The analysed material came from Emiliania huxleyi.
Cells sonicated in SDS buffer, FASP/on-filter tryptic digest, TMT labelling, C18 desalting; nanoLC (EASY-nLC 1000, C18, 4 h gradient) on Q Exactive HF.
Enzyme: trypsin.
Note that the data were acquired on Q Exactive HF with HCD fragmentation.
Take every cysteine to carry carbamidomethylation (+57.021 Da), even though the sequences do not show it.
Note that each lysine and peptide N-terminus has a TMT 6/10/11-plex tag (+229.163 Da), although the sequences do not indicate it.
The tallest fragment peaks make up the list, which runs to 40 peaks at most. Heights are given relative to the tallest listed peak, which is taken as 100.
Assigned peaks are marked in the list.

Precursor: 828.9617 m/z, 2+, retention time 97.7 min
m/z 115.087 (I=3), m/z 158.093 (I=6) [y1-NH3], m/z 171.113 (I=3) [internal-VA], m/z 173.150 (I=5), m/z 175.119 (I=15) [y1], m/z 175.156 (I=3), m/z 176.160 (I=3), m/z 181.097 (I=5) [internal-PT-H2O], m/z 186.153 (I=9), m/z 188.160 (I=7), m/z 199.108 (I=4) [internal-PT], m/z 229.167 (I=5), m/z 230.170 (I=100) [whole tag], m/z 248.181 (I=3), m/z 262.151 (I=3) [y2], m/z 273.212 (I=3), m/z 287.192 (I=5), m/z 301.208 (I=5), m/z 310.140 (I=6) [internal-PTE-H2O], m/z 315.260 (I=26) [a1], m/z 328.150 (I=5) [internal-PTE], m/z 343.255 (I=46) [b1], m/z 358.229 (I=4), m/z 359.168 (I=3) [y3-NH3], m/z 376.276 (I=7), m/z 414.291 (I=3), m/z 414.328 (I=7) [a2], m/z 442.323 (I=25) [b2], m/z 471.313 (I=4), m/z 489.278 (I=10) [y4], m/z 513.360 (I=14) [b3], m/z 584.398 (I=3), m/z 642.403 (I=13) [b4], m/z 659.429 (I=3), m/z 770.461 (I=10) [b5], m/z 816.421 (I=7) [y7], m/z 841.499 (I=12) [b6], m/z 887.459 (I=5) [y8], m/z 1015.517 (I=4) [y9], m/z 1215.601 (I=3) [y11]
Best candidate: LVAEQAPTELNSR
P(correct): 0.99
Alternatives: none close
Modified residues: only the fixed ones | Formula: C68[13C]4H122N19[15N]O24 | Explained intensity: 82% | Bonds covered: 9 of 12 | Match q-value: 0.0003 | Protein: Solute-binding protein family 5 domain-containing protein (EMIHUDRAFT_113427, R1D594) | Organism: Emiliania huxleyi | Measured neutral mass: 1655.909 Da